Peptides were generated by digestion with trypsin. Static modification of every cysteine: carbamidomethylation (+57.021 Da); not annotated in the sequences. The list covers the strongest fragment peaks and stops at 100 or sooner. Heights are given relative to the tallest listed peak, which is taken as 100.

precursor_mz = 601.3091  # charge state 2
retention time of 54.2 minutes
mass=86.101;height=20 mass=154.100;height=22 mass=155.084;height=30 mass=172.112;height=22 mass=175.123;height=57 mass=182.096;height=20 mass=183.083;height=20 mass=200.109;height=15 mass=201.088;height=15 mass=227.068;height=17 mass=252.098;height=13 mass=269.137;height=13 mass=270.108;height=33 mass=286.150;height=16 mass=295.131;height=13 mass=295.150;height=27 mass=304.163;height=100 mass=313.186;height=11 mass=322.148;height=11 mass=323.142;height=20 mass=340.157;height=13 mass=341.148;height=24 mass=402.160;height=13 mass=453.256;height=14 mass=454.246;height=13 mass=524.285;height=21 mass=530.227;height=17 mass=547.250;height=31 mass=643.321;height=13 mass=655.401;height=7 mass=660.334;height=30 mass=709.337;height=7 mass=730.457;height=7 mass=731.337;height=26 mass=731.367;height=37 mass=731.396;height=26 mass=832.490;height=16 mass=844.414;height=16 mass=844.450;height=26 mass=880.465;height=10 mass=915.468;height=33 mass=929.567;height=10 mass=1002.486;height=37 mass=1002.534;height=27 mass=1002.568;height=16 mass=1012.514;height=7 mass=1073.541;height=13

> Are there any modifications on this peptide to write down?
No modification to report.

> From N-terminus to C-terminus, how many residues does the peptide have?
11 residues.

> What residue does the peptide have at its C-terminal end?
R, that is, arginine.

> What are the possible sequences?
QASALALQDER, 99%

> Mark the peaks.
mz,ion
304.163,y2
731.367,y6
270.108,b3-NH3
547.250,y4
660.334,y5
1002.534,y9
844.450,y7
341.148,b4-NH3
524.285,b6-H2O
182.096,b2-H2O
530.227,y4-NH3
286.150,y2-H2O
340.157,b4-H2O
1073.541,y10
402.160,y3-NH3
313.186,int ALQ
880.465,b9-H2O

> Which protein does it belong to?
DUF2130 domain-containing protein (C2842_05900, A0AAC8N128, Helicobacter pylori), residues 85 to 95; the same sequence is also encoded elsewhere (other genes: 24).

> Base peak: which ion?
m/z 304.163: y2, the last 2 residues (ER), charge 1+.

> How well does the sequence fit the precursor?
Expected m/z 601.3122; deviation -5.2 ppm.